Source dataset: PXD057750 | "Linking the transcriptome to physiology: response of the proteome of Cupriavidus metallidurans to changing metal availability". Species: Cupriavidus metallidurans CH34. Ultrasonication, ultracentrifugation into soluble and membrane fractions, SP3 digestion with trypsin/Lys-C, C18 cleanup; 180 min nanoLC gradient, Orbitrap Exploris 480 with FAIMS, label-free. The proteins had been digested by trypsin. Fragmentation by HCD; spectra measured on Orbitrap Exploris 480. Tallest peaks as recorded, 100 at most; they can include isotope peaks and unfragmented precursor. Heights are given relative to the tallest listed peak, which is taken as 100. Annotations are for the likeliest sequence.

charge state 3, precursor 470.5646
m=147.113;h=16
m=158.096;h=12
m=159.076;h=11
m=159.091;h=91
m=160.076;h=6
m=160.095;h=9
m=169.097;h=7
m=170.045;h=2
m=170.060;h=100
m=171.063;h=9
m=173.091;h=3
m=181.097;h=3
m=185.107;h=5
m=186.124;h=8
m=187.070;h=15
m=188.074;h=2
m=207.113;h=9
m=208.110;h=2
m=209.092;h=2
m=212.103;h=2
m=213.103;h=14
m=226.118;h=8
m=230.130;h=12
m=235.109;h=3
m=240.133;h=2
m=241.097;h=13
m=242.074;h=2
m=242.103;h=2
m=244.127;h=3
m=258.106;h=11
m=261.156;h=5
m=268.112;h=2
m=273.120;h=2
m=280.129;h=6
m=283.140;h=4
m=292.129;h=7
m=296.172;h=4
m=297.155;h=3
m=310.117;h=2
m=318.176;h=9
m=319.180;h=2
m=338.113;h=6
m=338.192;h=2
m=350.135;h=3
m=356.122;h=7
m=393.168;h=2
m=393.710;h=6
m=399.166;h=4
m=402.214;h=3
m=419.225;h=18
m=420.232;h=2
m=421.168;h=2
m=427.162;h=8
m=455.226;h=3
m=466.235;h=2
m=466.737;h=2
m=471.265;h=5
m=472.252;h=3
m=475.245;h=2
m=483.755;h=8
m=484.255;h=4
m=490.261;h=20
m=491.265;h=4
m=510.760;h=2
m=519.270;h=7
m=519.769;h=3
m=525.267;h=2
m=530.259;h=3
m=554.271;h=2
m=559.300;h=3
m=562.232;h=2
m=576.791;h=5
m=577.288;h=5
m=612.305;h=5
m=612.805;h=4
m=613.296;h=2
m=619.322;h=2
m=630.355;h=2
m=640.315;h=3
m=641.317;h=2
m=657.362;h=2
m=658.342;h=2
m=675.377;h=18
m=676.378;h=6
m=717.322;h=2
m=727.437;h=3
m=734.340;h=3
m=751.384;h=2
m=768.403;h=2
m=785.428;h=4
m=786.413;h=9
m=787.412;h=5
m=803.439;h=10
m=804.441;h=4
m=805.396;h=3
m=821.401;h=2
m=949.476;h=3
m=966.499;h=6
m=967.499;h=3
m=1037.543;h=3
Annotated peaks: W immonium = 159.09 | y5 = 490.26 | y4 = 419.23 | y6 = 675.38 | y1 = 147.11 | int AD = 187.07 | a2 = 230.13 | int TG = 159.08 | y7 = 803.44 | y7-NH3 = 786.41 | W immonium isotope = 160.10 | y3 = 318.18 | int AY-CO = 207.11 | y8^2 = 483.76 | y9^2 = 519.27 | int YQ = 292.13 | y7-NH3^2 = 393.71 | y6 isotope = 676.38 | y8 = 966.50 | y2 = 261.16 | y7-NH3 isotope = 787.41 | y11^2 = 612.31 | y10^2 = 576.79 | y10^2 isotope = 577.29 | y8^2 isotope = 484.26 | y5 isotope = 491.27 | y7-H2O = 785.43 | y11^2 isotope = 612.81 | y7 isotope = 804.44 | y8-NH3 = 949.48 | y8 isotope = 967.50 | y5-H2O = 472.25 | int AY = 235.11 | y2-NH3 = 244.13 | int DAY = 350.14 | y9^2 isotope = 519.77 | int AT = 173.09 | y9 = 1037.54 | y4 isotope = 420.23 | y9-NH3^2 = 510.76 | y6^2 = 338.19 | y6-NH3 = 658.34 | y8-NH3^2 = 475.25 | int AD isotope = 188.07 | int TGN = 273.12 | y3 isotope = 319.18 | y6-H2O = 657.36
ID: WADAYQK(+57.02)ATGNK
How sure: moderate, 75%
Also possible: n/a
Precursor neutral mass: 1408.672 Da